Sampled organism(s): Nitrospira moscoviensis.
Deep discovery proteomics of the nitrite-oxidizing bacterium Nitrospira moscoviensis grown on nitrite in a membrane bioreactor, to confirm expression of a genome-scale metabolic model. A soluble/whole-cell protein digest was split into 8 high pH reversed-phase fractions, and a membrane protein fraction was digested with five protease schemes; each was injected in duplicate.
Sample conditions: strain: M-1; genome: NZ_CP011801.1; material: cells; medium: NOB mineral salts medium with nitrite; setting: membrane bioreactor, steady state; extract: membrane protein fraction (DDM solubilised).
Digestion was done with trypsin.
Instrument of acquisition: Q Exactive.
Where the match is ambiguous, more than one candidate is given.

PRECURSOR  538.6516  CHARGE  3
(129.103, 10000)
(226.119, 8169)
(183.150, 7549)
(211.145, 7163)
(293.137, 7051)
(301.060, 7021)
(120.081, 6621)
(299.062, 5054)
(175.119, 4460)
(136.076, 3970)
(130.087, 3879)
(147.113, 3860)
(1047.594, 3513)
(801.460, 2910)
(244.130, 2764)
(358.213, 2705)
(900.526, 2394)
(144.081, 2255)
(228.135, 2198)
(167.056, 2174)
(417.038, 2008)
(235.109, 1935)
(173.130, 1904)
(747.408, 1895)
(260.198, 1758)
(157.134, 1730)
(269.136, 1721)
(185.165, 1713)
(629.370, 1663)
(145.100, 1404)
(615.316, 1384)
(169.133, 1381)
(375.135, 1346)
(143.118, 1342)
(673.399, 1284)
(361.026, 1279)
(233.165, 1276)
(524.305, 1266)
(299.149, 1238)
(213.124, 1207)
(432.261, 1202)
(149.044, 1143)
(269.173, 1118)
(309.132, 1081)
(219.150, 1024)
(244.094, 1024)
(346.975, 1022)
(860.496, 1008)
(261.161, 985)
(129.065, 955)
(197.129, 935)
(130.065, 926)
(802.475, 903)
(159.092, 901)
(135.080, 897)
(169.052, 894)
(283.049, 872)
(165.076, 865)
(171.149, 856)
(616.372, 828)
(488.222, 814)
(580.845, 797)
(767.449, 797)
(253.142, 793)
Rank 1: GSVIPLFVQQIKER (very strong, 99%)
Mods: none
Formula: C74H124N20O20
Error: +1.8 ppm
Cleavages seen: 9 of 13
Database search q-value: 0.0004
Protein: UDP-glucose 4-epimerase (capD, A0A0K2GG11)
Protein positions: 175-188
Protein's organism: Nitrospira moscoviensis
Fragment assignments: 175.119 (y1) | 432.261 (y3) | 673.399 (y5) | 801.460 (y6) | 900.526 (y7) | 1047.594 (y8) | 524.305 (y8 2+) | 580.845 (y9 2+) | 629.370 (y10 2+) | 244.130 (b3) | 226.119 (b3-H2O) | 358.213 (int. PLF) | 120.081 (imm F)